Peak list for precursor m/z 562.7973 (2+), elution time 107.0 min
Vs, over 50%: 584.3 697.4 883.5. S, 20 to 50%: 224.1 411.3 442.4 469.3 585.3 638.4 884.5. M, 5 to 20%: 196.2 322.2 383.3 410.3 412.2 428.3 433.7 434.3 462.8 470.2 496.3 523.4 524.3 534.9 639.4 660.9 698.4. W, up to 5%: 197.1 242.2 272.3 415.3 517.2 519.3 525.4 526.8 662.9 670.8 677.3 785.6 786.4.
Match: QLWIDFFR
Match probability: 99%
PTMs: none
Chemical formula: C56H77N13O12
Precursor error: -1.3 ppm
Matched intensity: 81%
Backbone bonds with an ion: 5 of 7
Protein match: Alanine--tRNA ligase (alaS, Q601M2)
Residues: 11-18
Organism: Mesomycoplasma hyopneumoniae
Order taken from the database: Q1-L2, F7-R8
Ions assigned: b2-H2O = 224.1, b2 = 242.2, y2 = 322.2, b3-H2O = 410.3, b3-NH3 = 411.3, b3-NH3 isotope = 412.2, b3 = 428.3, y6^2+ = 442.4, y3 = 469.3, y3 isotope = 470.2, b4-H2O = 523.4, b4-NH3 = 524.3, b4-NH3 isotope = 525.4, y4 = 584.3, y4 isotope = 585.3, b5-H2O = 638.4, y5 = 697.4, y5 isotope = 698.4, y6 = 883.5, y6 isotope = 884.5

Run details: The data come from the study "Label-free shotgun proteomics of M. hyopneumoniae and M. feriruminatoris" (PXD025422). Organisms in this study: Mesomycoplasma hyopneumoniae 232 and Mycoplasma feriruminatoris. Conditions of this sample: strain: 232; material: cells; medium: Hayflick medium without glucose with 0.5% sodium pyruvate; time: 48 h growth. Digestion protease: trypsin. Acquired on LTQ Orbitrap Velos with CID. Expect fragment mass errors of up to 0.5 m/z.